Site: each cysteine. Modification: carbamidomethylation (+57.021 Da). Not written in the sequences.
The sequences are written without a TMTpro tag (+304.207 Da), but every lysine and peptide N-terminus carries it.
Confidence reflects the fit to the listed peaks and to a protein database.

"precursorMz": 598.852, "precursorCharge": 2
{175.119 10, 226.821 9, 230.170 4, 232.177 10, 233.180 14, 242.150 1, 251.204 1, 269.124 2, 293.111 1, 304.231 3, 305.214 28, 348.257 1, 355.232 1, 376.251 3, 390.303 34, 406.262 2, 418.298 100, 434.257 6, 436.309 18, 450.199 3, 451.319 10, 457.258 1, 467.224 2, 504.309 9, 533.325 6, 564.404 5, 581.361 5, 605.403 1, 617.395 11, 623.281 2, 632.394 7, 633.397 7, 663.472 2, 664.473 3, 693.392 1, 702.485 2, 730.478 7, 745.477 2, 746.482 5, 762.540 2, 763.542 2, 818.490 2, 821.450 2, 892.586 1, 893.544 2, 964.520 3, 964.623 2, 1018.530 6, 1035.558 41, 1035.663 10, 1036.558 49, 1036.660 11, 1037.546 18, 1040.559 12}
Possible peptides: {"AQLLYER": 0.90}
Matched intensity: 16%; Backbone bonds with an ion: 6 of 6; Neutral mass: 1195.689 Da; Order not fixed by the main ion series: none
Ions assigned: 305.21 = tag ion; 617.40 = b3; 175.12 = y1; 504.31 = b2; 730.48 = b4; 450.20 = y3-NH3; 376.25 = b1; 467.22 = y3; 893.54 = b5; 821.45 = y6; 702.49 = a4; 348.26 = a1; 693.39 = y5

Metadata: Peptides were generated by digestion with trypsin. The measurements were made on Orbitrap Fusion Lumos.